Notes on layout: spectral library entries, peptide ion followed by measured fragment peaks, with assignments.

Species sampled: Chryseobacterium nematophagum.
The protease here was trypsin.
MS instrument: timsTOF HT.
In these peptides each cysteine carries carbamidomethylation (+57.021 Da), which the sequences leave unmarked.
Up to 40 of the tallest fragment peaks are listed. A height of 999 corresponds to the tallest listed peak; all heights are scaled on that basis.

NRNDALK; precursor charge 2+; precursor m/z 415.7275
254.121:12 b2-NH3
260.197:18 y2
272.134:14
331.233:46 y3
357.200:14 a3
385.195:45 b3
386.176:12 internal RND
402.217:21
428.238:62
465.188:12
466.170:22
482.212:11 b4-H2O
483.197:75 b4-NH3
500.221:994 b4
526.234:12
543.265:84 a5
554.236:71 b5-NH3
569.294:14
570.277:15
571.258:999 b5
589.265:18
638.320:54
638.341:10
640.354:15
656.346:463 a6
666.337:17 b6-H2O
667.320:28 b6-NH3
684.343:485 b6
699.374:15 y6-NH3
701.370:53
702.355:62
709.363:25
716.403:11 y6
726.390:19
732.361:12
813.425:57
Reliability: 0.99

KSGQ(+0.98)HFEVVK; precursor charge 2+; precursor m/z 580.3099
345.249:25 y3
376.185:25 internal FEV
425.238:29
443.729:28
449.702:33
466.755:25
472.753:28 y8²⁺
474.293:69 y4
507.234:35
539.251:101 b5
583.249:25
621.363:81 y5
663.013:44
686.331:44 b6
687.269:76
687.277:60
740.402:38 y6-H2O
758.406:34
758.423:34 y6
786.338:57
797.346:53 b7-H2O
797.371:40
798.337:30 b7-NH3
815.372:269 b7
837.464:51
869.425:33
885.423:36
886.449:55 a8
914.433:216 b8
914.451:44
918.488:26
944.446:27
944.475:26 y8
984.492:25
985.515:30 a9
1013.509:224 b9
1031.514:246 y9
1031.527:81
1141.597:208
1159.614:999 parent
Reliability: 0.95

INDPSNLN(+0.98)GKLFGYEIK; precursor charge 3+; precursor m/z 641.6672
260.198:25 y2
343.162:60 b3
497.206:26 internal FGYE
527.242:49 b5
527.254:25
609.322:73 y5
609.330:43
661.328:26
698.878:31 y12²⁺
734.423:44
756.395:116 y6
781.915:26 y14-H2O²⁺
791.906:28
848.438:177 y15²⁺
848.924:60
869.480:77 y7
870.470:33
1054.595:169 y9
1085.636:36
1169.612:47
1169.624:30 y10
1170.622:57
1282.705:47 y11
1282.714:28
1422.703:32
1435.742:26
1483.783:182 y13
1563.824:72
1580.835:999 y14
1581.898:27
1678.828:52 y15-NH3
1678.857:55
1695.855:254 y15
1695.864:554
1774.841:33
1792.883:167 y16-NH3
1809.908:411 y16
1887.948:30
1905.954:30
1923.000:59 parent
Reliability: 0.99